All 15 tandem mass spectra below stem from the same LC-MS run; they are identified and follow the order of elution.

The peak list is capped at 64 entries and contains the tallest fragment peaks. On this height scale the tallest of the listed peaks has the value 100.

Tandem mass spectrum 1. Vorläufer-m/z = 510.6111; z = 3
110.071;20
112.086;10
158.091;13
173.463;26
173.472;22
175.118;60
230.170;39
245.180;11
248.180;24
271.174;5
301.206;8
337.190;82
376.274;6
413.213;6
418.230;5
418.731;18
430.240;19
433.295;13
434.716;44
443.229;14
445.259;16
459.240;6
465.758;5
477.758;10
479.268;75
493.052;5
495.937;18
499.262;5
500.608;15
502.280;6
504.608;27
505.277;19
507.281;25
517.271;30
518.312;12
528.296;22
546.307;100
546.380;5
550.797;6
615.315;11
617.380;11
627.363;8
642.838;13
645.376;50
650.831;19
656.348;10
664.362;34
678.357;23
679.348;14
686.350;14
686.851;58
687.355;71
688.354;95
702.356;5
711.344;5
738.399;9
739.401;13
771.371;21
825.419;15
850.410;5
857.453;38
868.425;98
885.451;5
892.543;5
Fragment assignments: 175.118 [y1] | 430.240 [y4] | 517.271 [y5] | 337.190 [y6^2] | 885.451 [y8] | 443.229 [y8^2] | 615.315 [y12^2] | 301.206 [b1] | 445.259 [b3] | 546.307 [b4] | 645.376 [b5] | 857.453 [b7] | 507.281 [b8^2] | 550.797 [b9^2] | 642.838 [b11^2] | 678.357 [b12^2] | 158.091 [y1-NH3] | 413.213 [y4-NH3] | 499.262 [y5-H2O] | 656.348 [y6-NH3] | 771.371 [y7-NH3] | 868.425 [y8-NH3] | 434.716 [y8-NH3^2] | 528.296 [b4-H2O] | 627.363 [b5-H2O] | 518.312 [a4] | 617.380 [a5] | 504.608 [prec-H2O^3] | 112.086 [immonium R-NH3] | 230.170 [cleaved tag]
Best candidate: (tmt)-AGSTVPDRSPSAR
Confidence: almost certain, 99%
Mods: a TMT 6/10/11-plex tag on the N-terminus
Precursor mass error: -3.0 ppm
Explained intensity: 55%

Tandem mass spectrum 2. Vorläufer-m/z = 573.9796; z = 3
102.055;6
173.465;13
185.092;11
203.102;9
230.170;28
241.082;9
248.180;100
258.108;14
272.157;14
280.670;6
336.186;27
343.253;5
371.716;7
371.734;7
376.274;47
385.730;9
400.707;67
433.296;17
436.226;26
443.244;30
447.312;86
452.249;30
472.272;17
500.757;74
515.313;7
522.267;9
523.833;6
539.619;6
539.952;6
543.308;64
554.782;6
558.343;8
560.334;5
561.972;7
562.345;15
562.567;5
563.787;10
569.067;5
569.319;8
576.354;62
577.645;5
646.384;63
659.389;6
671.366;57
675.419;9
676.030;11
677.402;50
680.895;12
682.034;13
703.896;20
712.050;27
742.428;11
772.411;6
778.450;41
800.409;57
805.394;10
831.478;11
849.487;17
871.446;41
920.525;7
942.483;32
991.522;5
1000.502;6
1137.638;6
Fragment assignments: 376.274 [y1] | 447.312 [y2] | 576.354 [y3] | 677.402 [y4] | 778.450 [y5] | 849.487 [y6] | 920.525 [y7] | 472.272 [b3] | 543.308 [b4] | 671.366 [b5] | 800.409 [b6] | 871.446 [b7] | 942.483 [b8] | 558.343 [y3-H2O] | 659.389 [y4-H2O] | 831.478 [y6-H2O] | 452.249 [y7-NH3^2] | 515.313 [a4] | 772.411 [a6] | 185.092 [internal-TT-H2O] | 203.102 [internal-TT] | 258.108 [internal-QE] | 102.055 [immonium E] | 230.170 [cleaved tag]
Best candidate: (tmt)-ANGAQEAATTEAK(tmt)
Confidence: almost certain, 99%
Mods: a TMT 6/10/11-plex tag on the N-terminus and a TMT 6/10/11-plex tag on K13
Precursor mass error: -2.0 ppm
Explained intensity: 51%

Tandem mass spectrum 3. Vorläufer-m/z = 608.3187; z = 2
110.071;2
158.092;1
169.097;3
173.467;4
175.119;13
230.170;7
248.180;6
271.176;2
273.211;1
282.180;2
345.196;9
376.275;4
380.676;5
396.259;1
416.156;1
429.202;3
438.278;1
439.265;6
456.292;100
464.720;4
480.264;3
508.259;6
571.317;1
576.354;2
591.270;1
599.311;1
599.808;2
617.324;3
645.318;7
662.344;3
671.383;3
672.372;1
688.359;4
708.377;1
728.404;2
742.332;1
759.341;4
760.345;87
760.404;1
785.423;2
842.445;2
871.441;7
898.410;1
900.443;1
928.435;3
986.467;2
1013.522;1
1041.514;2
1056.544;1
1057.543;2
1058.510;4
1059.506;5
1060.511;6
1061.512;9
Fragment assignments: 175.119 [y1] | 456.292 [y4] | 571.317 [y5] | 708.377 [y6] | 871.441 [y7] | 345.196 [b1] | 508.259 [b2] | 645.318 [b3] | 760.345 [b4] | 380.676 [b4^2] | 429.202 [b5^2] | 928.435 [b6] | 464.720 [b6^2] | 1041.514 [b7] | 158.092 [y1-NH3] | 271.176 [y2-NH3] | 438.278 [y4-H2O] | 439.265 [y4-NH3] | 742.332 [b4-H2O] | 480.264 [a2] | 617.324 [a3] | 900.443 [a6] | 1013.522 [a7] | 599.311 [prec-H2O^2] | 599.808 [prec-NH3^2] | 169.097 [internal-PA] | 282.180 [internal-PAL] | 416.156 [internal-YHD] | 110.071 [immonium H] | 230.170 [cleaved tag]
Best candidate: (tmt)-DYHDPALR
Confidence: almost certain, 99%
Mods: a TMT 6/10/11-plex tag on the N-terminus
Precursor mass error: -1.5 ppm
Explained intensity: 80%

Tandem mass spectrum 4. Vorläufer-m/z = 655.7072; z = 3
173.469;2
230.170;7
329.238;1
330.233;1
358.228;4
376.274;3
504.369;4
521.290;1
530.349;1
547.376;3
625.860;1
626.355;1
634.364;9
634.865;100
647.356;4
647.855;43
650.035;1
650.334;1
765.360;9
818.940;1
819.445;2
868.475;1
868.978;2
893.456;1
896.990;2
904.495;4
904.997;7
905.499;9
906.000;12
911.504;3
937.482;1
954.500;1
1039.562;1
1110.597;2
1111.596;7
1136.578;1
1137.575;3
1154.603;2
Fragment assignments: 376.274 [y1] | 634.364 [y3] | 818.940 [y10^2] | 329.238 [b1] | 650.035 [prec-NH3^3] | 230.170 [cleaved tag] | 819.445 [y10^2+i]
Best candidate: (tmt)-VEATNK(tmt)ETEEK(tmt)
Confidence: highly likely, 90%
Mods: a TMT 6/10/11-plex tag on the N-terminus, a TMT 6/10/11-plex tag on K6 and a TMT 6/10/11-plex tag on K11
Precursor mass error: -1.9 ppm
Explained intensity: 9%

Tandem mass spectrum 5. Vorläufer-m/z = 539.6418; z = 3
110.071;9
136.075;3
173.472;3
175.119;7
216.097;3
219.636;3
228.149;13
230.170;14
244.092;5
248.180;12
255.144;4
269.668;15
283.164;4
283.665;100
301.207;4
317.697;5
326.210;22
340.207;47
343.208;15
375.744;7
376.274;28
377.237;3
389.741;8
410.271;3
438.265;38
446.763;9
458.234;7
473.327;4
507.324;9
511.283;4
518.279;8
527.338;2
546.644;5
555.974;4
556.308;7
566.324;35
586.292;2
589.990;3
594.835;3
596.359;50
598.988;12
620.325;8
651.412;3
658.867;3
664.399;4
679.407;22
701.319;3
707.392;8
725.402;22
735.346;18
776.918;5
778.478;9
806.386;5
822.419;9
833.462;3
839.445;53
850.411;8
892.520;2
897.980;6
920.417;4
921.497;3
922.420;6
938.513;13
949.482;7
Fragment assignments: 376.274 [y1] | 596.359 [y3] | 725.402 [y4] | 839.445 [y5] | 938.513 [y6] | 658.867 [y9^2] | 301.207 [b1] | 438.265 [b2] | 219.636 [b2^2] | 566.324 [b3] | 283.665 [b3^2] | 679.407 [b4] | 340.207 [b4^2] | 778.478 [b5] | 389.741 [b5^2] | 892.520 [b6] | 446.763 [b6^2] | 511.283 [b7^2] | 707.392 [y4-H2O] | 822.419 [y5-NH3] | 410.271 [a2] | 651.412 [a4] | 216.097 [internal-NE-CO] | 244.092 [internal-NE] | 110.071 [immonium H] | 136.075 [immonium Y] | 230.170 [cleaved tag]
Best candidate: (tmt)-AHQLVNEGYK(tmt)
Confidence: almost certain, 99%
Mods: a TMT 6/10/11-plex tag on the N-terminus and a TMT 6/10/11-plex tag on K10
Precursor mass error: -3.2 ppm
Explained intensity: 66%

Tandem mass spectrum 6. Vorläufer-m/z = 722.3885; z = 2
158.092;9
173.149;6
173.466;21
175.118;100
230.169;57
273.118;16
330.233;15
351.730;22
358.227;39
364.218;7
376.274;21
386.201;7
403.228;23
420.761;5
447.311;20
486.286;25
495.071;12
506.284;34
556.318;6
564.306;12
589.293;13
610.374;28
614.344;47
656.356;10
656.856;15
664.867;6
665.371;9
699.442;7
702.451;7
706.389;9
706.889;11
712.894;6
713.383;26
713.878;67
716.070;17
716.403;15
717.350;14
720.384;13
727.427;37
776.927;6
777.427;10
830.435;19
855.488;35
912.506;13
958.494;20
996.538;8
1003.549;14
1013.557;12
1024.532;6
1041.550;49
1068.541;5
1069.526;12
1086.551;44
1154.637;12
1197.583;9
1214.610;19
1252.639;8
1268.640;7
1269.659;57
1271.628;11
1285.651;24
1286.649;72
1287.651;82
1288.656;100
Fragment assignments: 175.118 [y1] | 403.228 [y3] | 589.293 [y5] | 717.350 [y6] | 830.435 [y7] | 958.494 [y8] | 1086.551 [y9] | 358.227 [b1] | 486.286 [b2] | 614.344 [b3] | 727.427 [b4] | 855.488 [b5] | 912.506 [b6] | 1041.550 [b7] | 1154.637 [b8] | 1269.659 [b9] | 158.092 [y1-NH3] | 273.118 [y2-NH3] | 386.201 [y3-NH3] | 1068.541 [y9-H2O] | 1069.526 [y9-NH3] | 1024.532 [b7-NH3] | 1252.639 [b9-NH3] | 330.233 [a1] | 1013.557 [a7] | 713.383 [prec-H2O^2] | 713.878 [prec-NH3^2] | 230.169 [cleaved tag]
Best candidate: (tmt)-QQQLQGEIDR
Confidence: almost certain, 99%
Mods: a TMT 6/10/11-plex tag on the N-terminus
Precursor mass error: -3.9 ppm
Explained intensity: 54%

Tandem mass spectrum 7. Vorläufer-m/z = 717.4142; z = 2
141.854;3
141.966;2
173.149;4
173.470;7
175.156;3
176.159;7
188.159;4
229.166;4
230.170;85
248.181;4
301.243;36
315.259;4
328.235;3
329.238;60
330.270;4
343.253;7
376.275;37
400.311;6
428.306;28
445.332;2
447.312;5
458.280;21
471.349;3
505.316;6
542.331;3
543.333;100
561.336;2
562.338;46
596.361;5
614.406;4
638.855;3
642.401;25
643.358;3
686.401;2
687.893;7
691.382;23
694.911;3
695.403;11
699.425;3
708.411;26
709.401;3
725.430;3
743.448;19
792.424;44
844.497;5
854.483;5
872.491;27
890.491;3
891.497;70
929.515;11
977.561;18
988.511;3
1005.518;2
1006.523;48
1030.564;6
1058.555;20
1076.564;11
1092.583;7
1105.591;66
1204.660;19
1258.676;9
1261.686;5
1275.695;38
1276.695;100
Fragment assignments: 376.275 [y1] | 505.316 [y2] | 562.338 [y3] | 691.382 [y4] | 792.424 [y5] | 891.497 [y6] | 1006.523 [y7] | 1105.591 [y8] | 329.238 [b1] | 428.306 [b2] | 543.333 [b3] | 642.401 [b4] | 743.448 [b5] | 872.491 [b6] | 929.515 [b7] | 1058.555 [b8] | 988.511 [y7-H2O] | 854.483 [b6-H2O] | 301.243 [a1] | 400.311 [a2] | 614.406 [a4] | 844.497 [a6] | 1030.564 [a8] | 708.411 [prec-H2O^2] | 230.170 [cleaved tag]
Best candidate: (tmt)-VVDVTEGEK(tmt)
Confidence: almost certain, 99%
Mods: a TMT 6/10/11-plex tag on the N-terminus and a TMT 6/10/11-plex tag on K9
Precursor mass error: -2.8 ppm
Explained intensity: 70%

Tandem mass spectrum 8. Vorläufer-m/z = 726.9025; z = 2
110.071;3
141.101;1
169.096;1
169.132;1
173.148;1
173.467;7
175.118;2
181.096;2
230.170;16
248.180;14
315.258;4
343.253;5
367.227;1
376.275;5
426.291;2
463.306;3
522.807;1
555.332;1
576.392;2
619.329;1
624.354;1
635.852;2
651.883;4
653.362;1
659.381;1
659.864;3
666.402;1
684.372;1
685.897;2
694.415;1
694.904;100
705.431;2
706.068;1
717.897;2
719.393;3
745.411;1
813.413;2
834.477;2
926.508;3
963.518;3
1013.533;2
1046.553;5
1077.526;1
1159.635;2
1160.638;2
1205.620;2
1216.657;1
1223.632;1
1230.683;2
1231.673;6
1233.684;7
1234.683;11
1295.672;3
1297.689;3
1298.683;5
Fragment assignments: 376.275 [y1] | 463.306 [y2] | 576.392 [y3] | 705.431 [y4] | 834.477 [y5] | 963.518 [y6] | 343.253 [b1] | 619.329 [b3] | 1077.526 [b7] | 1046.553 [y7-CH4SO] | 426.291 [b2-CH4SO] | 555.332 [b3-CH4SO] | 684.372 [b4-CH4SO] | 813.413 [b5-CH4SO] | 1013.533 [b7-CH4SO] | 315.258 [a1] | 694.904 [prec-CH4SO^2] | 717.897 [prec-H2O^2] | 230.170 [cleaved tag]
Best candidate: (tmt)-LM(ox)EEELSK(tmt)
Confidence: highly likely, 90%
Mods: a TMT 6/10/11-plex tag on the N-terminus, oxidation on M2 and a TMT 6/10/11-plex tag on K8
Precursor mass error: -2.9 ppm
Explained intensity: 61%

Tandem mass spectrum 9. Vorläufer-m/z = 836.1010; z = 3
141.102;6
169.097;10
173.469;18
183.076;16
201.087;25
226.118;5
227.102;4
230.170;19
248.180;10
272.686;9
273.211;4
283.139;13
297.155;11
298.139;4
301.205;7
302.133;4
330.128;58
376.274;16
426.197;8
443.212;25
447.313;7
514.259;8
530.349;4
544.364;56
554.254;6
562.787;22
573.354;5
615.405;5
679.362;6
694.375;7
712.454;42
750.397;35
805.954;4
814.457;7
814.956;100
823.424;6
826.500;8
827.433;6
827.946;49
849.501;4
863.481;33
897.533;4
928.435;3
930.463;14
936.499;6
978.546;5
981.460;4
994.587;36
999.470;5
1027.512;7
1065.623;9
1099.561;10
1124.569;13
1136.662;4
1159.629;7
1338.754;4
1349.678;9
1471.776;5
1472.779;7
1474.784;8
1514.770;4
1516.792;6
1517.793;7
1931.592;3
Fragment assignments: 376.274 [y1] | 447.313 [y2] | 544.364 [y3] | 272.686 [y3^2] | 615.405 [y4] | 712.454 [y5] | 826.500 [y6] | 897.533 [y7] | 994.587 [y8] | 1065.623 [y9] | 1136.662 [y10] | 1338.754 [y12] | 201.087 [b2] | 330.128 [b3] | 443.212 [b4] | 183.076 [b2-H2O] | 302.133 [a3] | 283.139 [internal-PAN] | 298.139 [internal-APE] | 426.197 [internal-PEAQ] | 554.254 [internal-PEAQQ] | 230.170 [cleaved tag]
Best candidate: (ac)-SAELAPEAQQTTTAAPANPAPAK(tmt)
Confidence: almost certain, 99%
Mods: acetylation on the N-terminus and a TMT 6/10/11-plex tag on K23
Precursor mass error: -4.1 ppm
Explained intensity: 43%

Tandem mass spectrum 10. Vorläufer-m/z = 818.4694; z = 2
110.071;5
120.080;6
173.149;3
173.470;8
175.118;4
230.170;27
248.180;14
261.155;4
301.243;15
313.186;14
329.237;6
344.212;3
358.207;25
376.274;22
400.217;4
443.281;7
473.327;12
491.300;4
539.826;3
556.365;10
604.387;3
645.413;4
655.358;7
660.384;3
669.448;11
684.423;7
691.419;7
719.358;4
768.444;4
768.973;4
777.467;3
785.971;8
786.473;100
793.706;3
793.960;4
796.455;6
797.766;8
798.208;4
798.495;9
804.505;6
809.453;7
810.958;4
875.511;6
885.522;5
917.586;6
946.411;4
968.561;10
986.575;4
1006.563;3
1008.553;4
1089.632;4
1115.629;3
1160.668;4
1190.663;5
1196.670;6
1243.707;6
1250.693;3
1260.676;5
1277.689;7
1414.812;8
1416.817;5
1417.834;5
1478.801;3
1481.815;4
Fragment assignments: 376.274 [y1] | 491.300 [y2] | 604.387 [y3] | 691.419 [y4] | 804.505 [y5] | 917.586 [y6] | 1089.632 [y8] | 1160.668 [y9] | 329.237 [b1] | 719.358 [b5] | 1260.676 [b10] | 1243.707 [y10-CH4SO] | 655.358 [b5-CH4SO] | 768.444 [b6-CH4SO] | 968.561 [b8-CH4SO] | 1196.670 [b10-CH4SO] | 301.243 [a1] | 786.473 [prec-CH4SO^2] | 230.170 [cleaved tag]
Best candidate: (tmt)-VM(ox)AGDIISIDK(tmt)
Confidence: almost certain, 99%
Mods: a TMT 6/10/11-plex tag on the N-terminus, oxidation on M2 and a TMT 6/10/11-plex tag on K11
Precursor mass error: -4.7 ppm
Explained intensity: 47%

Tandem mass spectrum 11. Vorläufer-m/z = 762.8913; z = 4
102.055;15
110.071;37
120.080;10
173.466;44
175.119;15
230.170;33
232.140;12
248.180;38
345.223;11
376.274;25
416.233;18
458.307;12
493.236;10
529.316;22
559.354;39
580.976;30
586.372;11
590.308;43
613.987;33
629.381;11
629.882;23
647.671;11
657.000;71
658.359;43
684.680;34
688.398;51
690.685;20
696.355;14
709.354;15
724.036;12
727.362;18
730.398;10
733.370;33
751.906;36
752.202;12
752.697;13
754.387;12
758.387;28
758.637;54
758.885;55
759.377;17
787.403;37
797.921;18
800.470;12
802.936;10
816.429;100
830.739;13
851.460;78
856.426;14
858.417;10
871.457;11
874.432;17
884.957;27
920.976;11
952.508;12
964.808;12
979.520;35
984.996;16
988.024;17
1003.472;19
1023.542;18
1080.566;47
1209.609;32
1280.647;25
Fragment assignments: 175.119 [y1] | 232.140 [y2] | 345.223 [y3] | 458.307 [y4] | 559.354 [y5] | 688.398 [y6] | 851.460 [y7] | 979.520 [y8] | 1080.566 [y9] | 1209.609 [y10] | 1280.647 [y11] | 709.354 [y12^2] | 952.508 [y14^2] | 988.024 [y15^2] | 1023.542 [y16^2] | 416.233 [b2] | 529.316 [b3] | 658.359 [b4] | 787.403 [b5] | 874.432 [b6] | 1003.472 [b7] | 751.906 [b10^2] | 816.429 [b11^2] | 884.957 [b12^2] | 590.308 [b12^3] | 613.987 [b13^3] | 984.996 [b14^2] | 657.000 [b14^3] | 690.685 [b15^3] | 733.370 [b16^3] | 830.739 [b18^3] | 856.426 [b6-H2O] | 758.387 [prec-H2O^4] | 758.637 [prec-NH3^4] | 629.381 [internal-EAAK(tmt)] | 102.055 [immonium E] | 110.071 [immonium H] | 230.170 [cleaved tag] | 758.885 [prec-NH3^4+i]
Best candidate: (tmt)-ADLEESEAAK(tmt)EHAETQYETLLGR
Confidence: almost certain, 99%
Mods: a TMT 6/10/11-plex tag on the N-terminus and a TMT 6/10/11-plex tag on K10
Precursor mass error: -3.0 ppm
Explained intensity: 74%

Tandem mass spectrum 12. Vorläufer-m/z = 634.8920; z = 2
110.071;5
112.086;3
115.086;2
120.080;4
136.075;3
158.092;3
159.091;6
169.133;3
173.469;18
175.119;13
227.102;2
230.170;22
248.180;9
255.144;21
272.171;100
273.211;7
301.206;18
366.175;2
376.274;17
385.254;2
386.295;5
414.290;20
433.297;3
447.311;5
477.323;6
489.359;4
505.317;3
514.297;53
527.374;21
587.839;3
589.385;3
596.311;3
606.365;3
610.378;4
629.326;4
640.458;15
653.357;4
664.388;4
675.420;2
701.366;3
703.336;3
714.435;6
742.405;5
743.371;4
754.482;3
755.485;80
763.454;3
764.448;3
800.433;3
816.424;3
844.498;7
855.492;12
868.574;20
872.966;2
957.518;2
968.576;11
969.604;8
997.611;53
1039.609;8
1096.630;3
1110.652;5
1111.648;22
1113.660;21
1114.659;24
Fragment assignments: 175.119 [y1] | 272.171 [y2] | 514.297 [y4] | 629.326 [y5] | 742.405 [y6] | 855.492 [y7] | 968.576 [y8] | 301.206 [b1] | 414.290 [b2] | 527.374 [b3] | 640.458 [b4] | 755.485 [b5] | 868.574 [b6] | 997.611 [b7] | 158.092 [y1-NH3] | 255.144 [y2-NH3] | 273.211 [a1] | 386.295 [a2] | 227.102 [internal-EP] | 112.086 [immonium R-NH3] | 230.170 [cleaved tag]
Best candidate: (tmt)-AILIDLEPR
Confidence: almost certain, 99%
Mods: a TMT 6/10/11-plex tag on the N-terminus
Precursor mass error: -0.7 ppm
Explained intensity: 66%

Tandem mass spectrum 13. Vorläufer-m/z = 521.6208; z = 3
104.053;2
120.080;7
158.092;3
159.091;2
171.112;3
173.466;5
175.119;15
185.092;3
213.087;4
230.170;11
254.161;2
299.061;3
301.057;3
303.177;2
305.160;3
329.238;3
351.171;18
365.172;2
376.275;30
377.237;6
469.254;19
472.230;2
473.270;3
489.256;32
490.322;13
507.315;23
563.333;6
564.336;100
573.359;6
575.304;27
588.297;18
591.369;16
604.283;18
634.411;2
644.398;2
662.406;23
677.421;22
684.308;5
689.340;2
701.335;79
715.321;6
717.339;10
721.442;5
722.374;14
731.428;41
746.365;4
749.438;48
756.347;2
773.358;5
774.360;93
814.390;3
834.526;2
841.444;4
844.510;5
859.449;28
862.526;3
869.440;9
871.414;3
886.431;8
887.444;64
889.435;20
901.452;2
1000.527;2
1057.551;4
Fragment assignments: 175.119 [y1] | 303.177 [y2] | 489.256 [y3] | 604.283 [y4] | 701.335 [y5] | 351.171 [y5^2] | 901.452 [y7] | 377.237 [b1] | 490.322 [b2] | 591.369 [b3] | 662.406 [b4] | 749.438 [b5] | 862.526 [b6] | 158.092 [y1-NH3] | 472.230 [y3-NH3] | 684.308 [y5-NH3] | 573.359 [b3-H2O] | 644.398 [b4-H2O] | 731.428 [b5-H2O] | 844.510 [b6-H2O] | 634.411 [a4] | 721.442 [a5] | 834.526 [a6] | 120.080 [immonium F] | 159.091 [immonium W] | 230.170 [cleaved tag]
Best candidate: (tmt)-FLTASIPDWQR
Confidence: almost certain, 99%
Mods: a TMT 6/10/11-plex tag on the N-terminus
Precursor mass error: -3.2 ppm
Explained intensity: 40%
Apparently also in the isolation window: (tmt)-GWDEGLLGMK(tmt), 3+, precursor 521.96. Ions: 376.275 [y1] | 473.270 [b2] | 507.315 [y2] | 564.336 [y3] | 588.297 [b3] | 677.421 [y4] | 717.339 [b4] | 774.360 [b5] | 887.444 [b6] | 1000.527 [b7] | 1057.551 [b8]

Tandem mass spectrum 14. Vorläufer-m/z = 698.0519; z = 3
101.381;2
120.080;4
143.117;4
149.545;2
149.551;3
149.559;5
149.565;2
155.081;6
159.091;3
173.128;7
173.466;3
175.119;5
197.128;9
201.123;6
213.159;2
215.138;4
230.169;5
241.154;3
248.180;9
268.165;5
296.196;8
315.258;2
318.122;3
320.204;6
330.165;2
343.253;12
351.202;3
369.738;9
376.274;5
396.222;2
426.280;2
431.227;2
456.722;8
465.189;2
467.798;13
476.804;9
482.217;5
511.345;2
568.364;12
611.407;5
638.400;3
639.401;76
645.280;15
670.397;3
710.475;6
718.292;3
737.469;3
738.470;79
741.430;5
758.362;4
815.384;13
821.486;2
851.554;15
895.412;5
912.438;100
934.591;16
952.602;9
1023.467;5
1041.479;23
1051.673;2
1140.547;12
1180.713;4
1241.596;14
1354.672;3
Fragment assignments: 175.119 [y1] | 482.217 [y3] | 645.280 [y4] | 758.362 [y5] | 815.384 [y6] | 912.438 [y7] | 456.722 [y7^2] | 1041.479 [y8] | 1140.547 [y9] | 1241.596 [y10] | 1354.672 [y11] | 343.253 [b1] | 511.345 [b3] | 568.364 [b4] | 639.401 [b5] | 738.470 [b6] | 851.554 [b7] | 952.602 [b8] | 1051.673 [b9] | 1180.713 [b10] | 318.122 [y2-NH3] | 465.189 [y3-NH3] | 895.412 [y7-NH3] | 1023.467 [y8-H2O] | 934.591 [b8-H2O] | 315.258 [a1] | 611.407 [a5] | 710.475 [a6] | 155.081 [internal-PG] | 173.128 [internal-TV-CO] | 197.128 [internal-IT-H2O] | 201.123 [internal-TV] | 213.159 [internal-VI] | 215.138 [internal-IT] | 268.165 [internal-PGI] | 330.165 [internal-TVE] | 396.222 [internal-PAGAV] | 431.227 [internal-PGIY] | 120.080 [immonium F] | 230.169 [cleaved tag]
Best candidate: (tmt)-LPAGAVITVEPGIYFC(cam)R
Confidence: almost certain, 99%
Mods: a TMT 6/10/11-plex tag on the N-terminus and carbamidomethylation on C16
Precursor mass error: -2.4 ppm
Explained intensity: 82%

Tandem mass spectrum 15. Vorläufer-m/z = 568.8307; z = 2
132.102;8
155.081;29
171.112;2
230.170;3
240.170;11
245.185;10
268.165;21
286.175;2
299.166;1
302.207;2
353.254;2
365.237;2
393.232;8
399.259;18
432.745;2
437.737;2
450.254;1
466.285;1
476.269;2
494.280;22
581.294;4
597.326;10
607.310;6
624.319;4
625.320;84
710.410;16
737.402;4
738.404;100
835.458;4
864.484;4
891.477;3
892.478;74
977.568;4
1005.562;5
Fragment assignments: 132.102 [y1] | 245.185 [y2] | 302.207 [y3] | 399.259 [y4] | 393.232 [b1] | 494.280 [b2] | 625.320 [b3] | 738.404 [b4] | 835.458 [b5] | 892.478 [b6] | 1005.562 [b7] | 476.269 [b2-H2O] | 607.310 [b3-H2O] | 365.237 [a1] | 466.285 [a2] | 597.326 [a3] | 710.410 [a4] | 864.484 [a6] | 977.568 [a7] | 155.081 [internal-PG] | 171.112 [internal-GL] | 268.165 [internal-LPG] | 230.170 [cleaved tag]
Best candidate: (tmt)-YTMLPGLI
Confidence: almost certain, 99%
Mods: a TMT 6/10/11-plex tag on the N-terminus
Precursor mass error: -4.0 ppm
Explained intensity: 92%

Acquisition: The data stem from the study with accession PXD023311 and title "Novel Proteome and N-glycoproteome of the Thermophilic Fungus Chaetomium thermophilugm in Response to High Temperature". The sample under study is from Thermochaetoides thermophila. Experimental condition: strain: CGMCC 3.17990; material: mycelium; medium: CCM medium; time: 3 days growth; temperature: 30, 50 and 55 °C mixed in one TMT set; fraction: 5. Enzymatic digestion was performed using trypsin. Tandem mass spectra were obtained on Q Exactive Plus by means of HCD fragmentation.